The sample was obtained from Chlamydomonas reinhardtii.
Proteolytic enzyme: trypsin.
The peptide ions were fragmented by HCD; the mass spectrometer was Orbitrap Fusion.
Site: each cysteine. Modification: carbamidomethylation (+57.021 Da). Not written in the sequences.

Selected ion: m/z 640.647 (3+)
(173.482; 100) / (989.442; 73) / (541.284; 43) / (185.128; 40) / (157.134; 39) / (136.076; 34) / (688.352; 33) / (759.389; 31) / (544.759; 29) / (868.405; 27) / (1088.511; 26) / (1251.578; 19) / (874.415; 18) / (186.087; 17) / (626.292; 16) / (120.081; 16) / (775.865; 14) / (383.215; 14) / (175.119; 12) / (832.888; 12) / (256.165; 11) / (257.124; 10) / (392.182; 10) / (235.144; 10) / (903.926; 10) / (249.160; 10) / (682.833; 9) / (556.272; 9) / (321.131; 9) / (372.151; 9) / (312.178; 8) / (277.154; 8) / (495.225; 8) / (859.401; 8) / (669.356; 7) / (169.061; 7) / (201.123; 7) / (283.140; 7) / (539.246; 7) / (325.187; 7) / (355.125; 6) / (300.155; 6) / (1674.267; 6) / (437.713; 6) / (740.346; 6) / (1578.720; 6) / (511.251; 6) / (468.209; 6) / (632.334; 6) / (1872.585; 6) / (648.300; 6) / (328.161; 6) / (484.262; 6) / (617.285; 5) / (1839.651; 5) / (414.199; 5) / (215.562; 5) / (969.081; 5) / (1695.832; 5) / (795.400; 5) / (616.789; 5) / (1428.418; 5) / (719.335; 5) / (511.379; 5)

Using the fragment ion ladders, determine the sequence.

The neutral mass calculated from the precursor m/z 640.647 and charge 3+ is 1918.919 Da.

The y ladder begins at 19.018 (water plus a proton) and is read from the C-terminus:
y1 175.119: +156.101 = R
y2 312.178: +137.059 = H
y3 383.215: +71.037 = A
y4 484.262: +101.047 = T
y5 541.284: +57.022 = G
y6 688.352: +147.068 = F
y7 759.389: +71.037 = A
y8 874.415: +115.026 = D
y9 989.442: +115.027 = maybe D
y10 1088.511: +99.069 = V
y11 1251.578: +163.067 = Y
From the last y ion up to MH+: 668.35 = a gap, not read here

Reading from the N-terminal end, the b series starts at a proton (1.007):
b2 185.128: +184.121 = maybe A + L/I; order not shown
b3 256.165: +71.037 = A
b? 556.272: +300.107 = maybe H + Y, or N + W; order not shown
b? 669.356: +113.084 = L/I

These singly charged ions give only part of the sequence: <184.121>A<300.107>LYV<115.027>DAFGTAHR. Read L as L or I.

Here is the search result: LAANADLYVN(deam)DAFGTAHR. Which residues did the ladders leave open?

184.121 Da is LA, whose residues add up to 184.121.
300.107 Da is NAD, whose residues add up to 300.107.
115.027 Da is N(deam), whose residues add up to 115.027.
The whole peptide comes to 1918.917 Da, against 1918.919 measured.

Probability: 99%
Assignments: y1+ = 175.119; y2+ = 312.178; y3+ = 383.215; y4+ = 484.262; y5+ = 541.284; y6+ = 688.352; y7+ = 759.389; y8+ = 874.415; y8++ = 437.713; y9+ = 989.442; y9++ = 495.225; y10+ = 1088.511; y10++ = 544.759; y11+ = 1251.578; y11++ = 626.292; y12++ = 682.833; y13++ = 740.346; y14++ = 775.865; y15++ = 832.888; y16++ = 868.405; y17++ = 903.926; b2+ = 185.128; b3+ = 256.165; b6+ = 556.272; b7+ = 669.356; y11-H2O++ = 617.285; y16-H2O++ = 859.401; b6-NH3+ = 539.246; a2+ = 157.134; int(AN) = 186.087; int(LY-CO) = 249.160; int(AAN) = 257.124; int(LY) = 277.154; int(ADL) = 300.155; int(AANA) = 328.161; int(ANAD) = 372.151; int(DLY) = 392.182; int(NADL) = 414.199; imm. F = 120.081; imm. Y = 136.076